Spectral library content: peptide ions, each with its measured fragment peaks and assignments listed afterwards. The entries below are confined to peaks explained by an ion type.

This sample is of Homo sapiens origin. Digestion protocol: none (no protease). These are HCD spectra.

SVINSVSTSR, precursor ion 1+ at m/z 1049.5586
112.0868	5	Imm-R-NH3
157.1078	3	y1-H2O
159.1129	8	a2
175.1191	34	y1
187.1081	14	b2
202.0823	7	NS internal
228.1348	12	IN internal
262.1515	10	y2
283.1407	4	NSV-H2O internal
297.1556	9	INS-H2O internal
300.1924	12	b3
301.1510	8	NSV internal
315.1675	8	INS internal
345.1863	2	y3-H2O
363.1973	8	y3
386.2379	2	a4
388.1829	7	NSVS internal
414.2362	13	b4
450.2278	10	y4
483.2560	26	b5-H2O
484.2425	5	b5-NH3
501.2671	23	b5
532.2739	5	y5-NH3
549.2986	8	y5
572.3414	5	a6
582.3245	14	b6-H2O
600.3373	5	b6
619.3102	5	y6-NH3
636.3331	11	y6
669.3562	5	b7-H2O
687.3695	3	b7
733.3494	13	y7-NH3
750.3696	7	y7
770.4006	3	b8-H2O
857.4327	3	b9-H2O
863.4597	3	y8
1031.5493	100	precursor-H2O
1032.5306	32	precursor-NH3
Est. probability: 0.99

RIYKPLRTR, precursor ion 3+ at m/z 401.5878
136.0753	12	Imm-Y
157.1086	10	y1-H2O
175.1184	23	y1
270.1940	6	b2
276.1666	10	y2
292.1644	8	YK internal
313.1922	15	y5-NH3++
321.7047	16	y5++
329.7048	8	b5++
395.5865	7	precursor-H2O+++
395.9127	100	precursor-NH3+++
405.2639	16	a3
415.2420	13	b3-H2O
433.2556	14	b3
455.2933	6	b7-H2O++
467.2867	24	y7++
515.3173	12	y8-NH3++
523.8286	33	y8++
528.3242	18	y4-NH3
544.3217	10	b4-NH3
561.3500	24	b4
625.3792	35	y5-NH3
642.4036	14	y5
Est. probability: 0.99

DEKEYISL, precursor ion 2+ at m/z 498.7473
132.1020	89	y1
136.0762	31	Imm-Y
201.1236	28	y2-H2O
217.0815	18	a2
219.1340	100	y2
245.0780	27	b2
484.2046	16	b4-H2O
502.2181	18	b4
534.2919	18	KEYI internal
637.2844	11	a5
665.2786	59	b5
752.4202	66	y6
760.3472	8	b6-H2O
778.3664	21	b6
865.3856	10	b7
881.4557	10	y7
Est. probability: 0.99

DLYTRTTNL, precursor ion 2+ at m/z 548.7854
132.1020	9	y1
136.0758	32	Imm-Y
201.1235	100	a2
216.0984	1	TN internal
229.1181	23	b2
237.1237	2	YT-CO internal
246.1447	5	y2
265.1181	2	YT internal
392.1836	2	b3
426.2169	1	b7++
434.7263	1	y7++
587.3111	2	y5-NH3
604.3406	9	y5
649.3318	2	b5
687.3765	1	y6-H2O
688.3651	4	y6-NH3
705.3887	43	y6
722.3885	2	a6
750.3864	2	b6
823.4294	3	a7
824.4268	3	a7 isotope
833.4095	5	b7-H2O
850.4344	14	y7-H2O
851.4284	17	b7
868.4527	86	y7
947.4520	3	b8-H2O
948.4493	4	b8-NH3
965.4653	13	b8
Est. probability: 0.99

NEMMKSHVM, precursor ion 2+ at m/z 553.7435
110.0711	56	Imm-H
150.0580	19	y1
216.0975	67	a2
226.0818	19	b2-H2O
244.0925	100	b2
249.1263	32	y2
375.1338	31	b3
386.1864	19	y3
429.6768	26	b7++
473.2210	20	y4
601.3119	21	y5
858.3628	23	b7
Est. probability: 0.99